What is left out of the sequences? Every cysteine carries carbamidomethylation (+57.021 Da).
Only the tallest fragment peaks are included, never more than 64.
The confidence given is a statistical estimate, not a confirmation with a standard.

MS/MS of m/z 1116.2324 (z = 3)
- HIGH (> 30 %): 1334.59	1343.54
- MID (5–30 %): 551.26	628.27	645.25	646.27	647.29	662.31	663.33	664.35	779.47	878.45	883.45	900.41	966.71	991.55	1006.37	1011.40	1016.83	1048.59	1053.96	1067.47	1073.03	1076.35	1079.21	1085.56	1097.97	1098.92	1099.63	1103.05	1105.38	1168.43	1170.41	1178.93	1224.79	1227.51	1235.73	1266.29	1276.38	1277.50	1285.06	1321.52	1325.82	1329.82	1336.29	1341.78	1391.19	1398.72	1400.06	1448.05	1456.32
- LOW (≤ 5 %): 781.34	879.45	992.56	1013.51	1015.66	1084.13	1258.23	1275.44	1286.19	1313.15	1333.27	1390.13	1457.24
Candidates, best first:
  LTDSMDMVLAK[Label:2H(4)]QNAHTM[Oxidation]NK[Label:2H(4)]HLYTIDWNK[Label:2H(4)]	tentative
Observed mass: 3345.675 Da
Fragment matches: 1325.82: y10, 1227.51: y20++, 1400.06: y23++, 1006.37: b9, 1011.40: b18++, 1334.59: b23++, 662.31: y5-NH3, 645.25: b6-H2O, 1391.19: b24++ or y23-H2O++, 646.27: b6-H2O isotope

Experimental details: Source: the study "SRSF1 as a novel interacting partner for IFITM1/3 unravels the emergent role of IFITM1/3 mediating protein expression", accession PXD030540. The sample was sourced from Homo sapiens. The study looks for protein interaction partners of IFITM1 in SiHa cervical cancer cells, to explain how IFITM1/3 support interferon gamma induced synthesis of proteins such as HLA-B. SBP-tagged IFITM1 or empty SBP vector was expressed in SILAC light or heavy labelled cells, and streptavidin pull-downs at 24 h and 48 h after transfection were mixed and analysed by LC-MS/MS. The sample: strain: SiHa; material: cell lysate streptavidin pull-down eluate; time: 48 h after transfection; extract: streptavidin affinity purification; silac mix: SBP-IFITM1 pull-down vs SBP-empty vector pull-down. Digestion: trypsin. These are CID spectra acquired on LTQ Orbitrap Elite. Low-resolution MS/MS; allow 0.5 m/z on fragment masses.